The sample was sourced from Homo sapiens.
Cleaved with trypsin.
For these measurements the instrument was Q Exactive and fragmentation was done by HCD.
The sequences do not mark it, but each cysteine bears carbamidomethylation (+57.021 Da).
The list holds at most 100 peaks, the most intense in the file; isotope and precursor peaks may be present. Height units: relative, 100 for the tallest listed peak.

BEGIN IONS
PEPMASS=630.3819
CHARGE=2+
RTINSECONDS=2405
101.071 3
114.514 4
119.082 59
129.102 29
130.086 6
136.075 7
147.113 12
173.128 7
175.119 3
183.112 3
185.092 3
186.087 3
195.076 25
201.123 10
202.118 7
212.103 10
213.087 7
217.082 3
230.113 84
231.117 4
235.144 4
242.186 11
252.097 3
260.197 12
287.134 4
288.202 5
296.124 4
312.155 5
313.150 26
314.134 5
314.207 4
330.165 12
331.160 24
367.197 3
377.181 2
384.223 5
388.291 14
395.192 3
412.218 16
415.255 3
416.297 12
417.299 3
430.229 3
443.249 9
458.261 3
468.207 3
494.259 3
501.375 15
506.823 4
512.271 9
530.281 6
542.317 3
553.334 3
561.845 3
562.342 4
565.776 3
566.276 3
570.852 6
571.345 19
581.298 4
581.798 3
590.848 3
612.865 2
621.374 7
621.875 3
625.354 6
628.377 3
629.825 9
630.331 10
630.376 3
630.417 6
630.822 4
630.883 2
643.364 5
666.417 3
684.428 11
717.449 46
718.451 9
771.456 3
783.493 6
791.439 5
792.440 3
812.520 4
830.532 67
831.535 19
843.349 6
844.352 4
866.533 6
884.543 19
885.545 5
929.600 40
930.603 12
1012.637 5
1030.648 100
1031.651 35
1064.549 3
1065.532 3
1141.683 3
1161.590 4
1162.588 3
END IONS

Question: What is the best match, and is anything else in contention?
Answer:
1) TQTVLSELKLK (99%)

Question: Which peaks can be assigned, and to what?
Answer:
1030.648	y9
230.113	b2
830.532	y7
717.449	y6
929.600	y8
1031.651	y9 M+1
129.102	y1-H2O
313.150	b3-H2O
331.160	b3
571.345	y10-NH3++
831.535	y7 M+1
412.218	b4-H2O
501.375	y4
388.291	y3
930.603	y8 M+1
330.165	int. LSE
147.113	y1
260.197	y2
242.186	y2-H2O
212.103	b2-H2O
201.123	int. TV
443.249	int. LSEL
718.451	y6 M+1
173.128	int. TV-CO
202.118	a2
621.374	precursor-H2O++
213.087	b2-NH3
570.852	y10-H2O++
130.086	y1-NH3
312.155	int. LSE-H2O
1012.637	y9-H2O
314.134	b3-NH3
314.207	int. TVL
506.823	y9-H2O++
231.117	b2 M+1
812.520	y7-H2O
430.229	b4
101.071	imm(Q)
1141.683	y10-NH3
183.112	int. TV-H2O
217.082	int. SE
621.875	precursor-H2O++ M+1
630.376	precursor++
458.261	int. SELK
630.883	precursor++ M+1